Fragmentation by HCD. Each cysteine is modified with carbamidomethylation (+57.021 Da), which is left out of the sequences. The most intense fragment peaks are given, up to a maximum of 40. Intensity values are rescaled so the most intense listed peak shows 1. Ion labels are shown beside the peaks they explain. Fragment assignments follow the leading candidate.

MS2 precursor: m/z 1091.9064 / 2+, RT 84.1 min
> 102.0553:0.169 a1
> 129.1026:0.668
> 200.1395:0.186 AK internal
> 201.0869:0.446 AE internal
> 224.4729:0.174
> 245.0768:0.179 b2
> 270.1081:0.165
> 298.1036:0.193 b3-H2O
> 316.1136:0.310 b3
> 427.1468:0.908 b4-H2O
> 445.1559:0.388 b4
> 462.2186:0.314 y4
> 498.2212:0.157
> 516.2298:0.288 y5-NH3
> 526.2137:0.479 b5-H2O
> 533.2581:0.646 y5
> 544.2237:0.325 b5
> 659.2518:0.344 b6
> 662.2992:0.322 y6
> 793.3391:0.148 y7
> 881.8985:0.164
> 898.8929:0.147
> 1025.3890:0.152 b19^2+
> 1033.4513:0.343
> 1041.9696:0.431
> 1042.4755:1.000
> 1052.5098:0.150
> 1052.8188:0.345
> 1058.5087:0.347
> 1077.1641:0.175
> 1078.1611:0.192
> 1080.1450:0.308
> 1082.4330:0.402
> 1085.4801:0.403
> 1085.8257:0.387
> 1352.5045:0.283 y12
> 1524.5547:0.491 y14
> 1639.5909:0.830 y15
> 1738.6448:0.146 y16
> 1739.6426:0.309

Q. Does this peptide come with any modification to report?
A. Yes, list deamidation on N2.

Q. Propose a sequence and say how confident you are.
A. EN[Deamidated]AEVDGDDDAEEMEAKAED
Estimated confidence: confident
Competing matches: n/a

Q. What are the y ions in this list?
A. y4, y5, y6, y7, y12, y14, y15 and y16.

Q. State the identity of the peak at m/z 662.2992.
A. Peak at m/z 662.2992, assigned y6: the last 6 residues (EAKAED), charge 1+.